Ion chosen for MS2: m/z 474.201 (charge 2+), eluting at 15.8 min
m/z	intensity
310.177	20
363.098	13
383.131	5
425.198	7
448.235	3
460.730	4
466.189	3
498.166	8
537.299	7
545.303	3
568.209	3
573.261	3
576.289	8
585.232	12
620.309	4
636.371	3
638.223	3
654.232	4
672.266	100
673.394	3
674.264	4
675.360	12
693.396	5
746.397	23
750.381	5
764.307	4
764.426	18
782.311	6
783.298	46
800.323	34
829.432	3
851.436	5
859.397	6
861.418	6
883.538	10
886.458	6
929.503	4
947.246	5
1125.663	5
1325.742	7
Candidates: {"FQSC[Carbamidomethyl]DYK": "99%"}
Modifications: carbamidomethylation on C4; Formula: C41H58N10O14S; Calculated mass: 946.3855 Da; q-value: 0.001; Neutral mass: 946.387 Da; Cleavage: one end was not made by the enzyme
Fragment ions:
310.177	20	y_2
363.098	13	int SC[Carbamidomethyl]D
383.131	5	unknown
425.198	7	y_3
448.235	3	unknown
460.730	4	unknown
466.189	3	unknown
498.166	8	unknown
537.299	7	unknown
545.303	3	unknown
568.209	3	y_4-NH3
573.261	3	unknown
576.289	8	unknown
585.232	12	y_4
620.309	4	unknown
636.371	3	unknown
638.223	3	b_5
654.232	4	unknown
672.266	100	y_5
673.394	3	unknown
674.264	4	unknown
675.360	12	unknown
693.396	5	unknown
746.397	23	unknown
750.381	5	unknown
764.307	4	unknown
764.426	18	unknown
782.311	6	y_6-H2O
783.298	46	y_6-NH3
800.323	34	y_6
829.432	3	unknown
851.436	5	unknown
859.397	6	unknown
861.418	6	unknown
883.538	10	unknown
886.458	6	unknown
929.503	4	unknown
947.246	5	unknown
1125.663	5	unknown
1325.742	7	unknown

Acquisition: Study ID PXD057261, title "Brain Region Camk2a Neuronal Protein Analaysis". Derived from Mus musculus. Recorded for this sample: extract: BONCAT-labelled protein enrichment (DBCO beads). For digestion, trypsin was used. Instrument of acquisition: timsTOF Pro.